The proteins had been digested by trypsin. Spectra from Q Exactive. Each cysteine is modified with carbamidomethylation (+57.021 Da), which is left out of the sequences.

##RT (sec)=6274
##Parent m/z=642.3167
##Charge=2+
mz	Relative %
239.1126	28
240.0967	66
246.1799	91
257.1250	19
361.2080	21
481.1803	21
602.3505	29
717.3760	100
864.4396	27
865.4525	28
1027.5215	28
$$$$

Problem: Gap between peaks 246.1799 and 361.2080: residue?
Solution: It works out to 115.0281, which fits aspartate (D) (residue mass 115.0269).

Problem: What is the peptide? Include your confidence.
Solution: QQYFDGALDVK
Match confidence: 0.99

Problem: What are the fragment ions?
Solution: 246.18: y2, 361.21: y3, 602.35: y6, 717.38: y7, 864.44: y8, 1027.52: y9, 257.13: b2, 239.11: b2-H2O, 240.10: b2-NH3

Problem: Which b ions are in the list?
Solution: b2.

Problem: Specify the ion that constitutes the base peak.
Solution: m/z 717.3760 is y7: the last 7 residues (DGALDVK), charge 1+.

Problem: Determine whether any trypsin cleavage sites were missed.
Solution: None present.

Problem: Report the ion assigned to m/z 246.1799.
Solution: The peak at m/z 246.1799 belongs to y2, i.e. the last 2 residues (VK), charge 1+.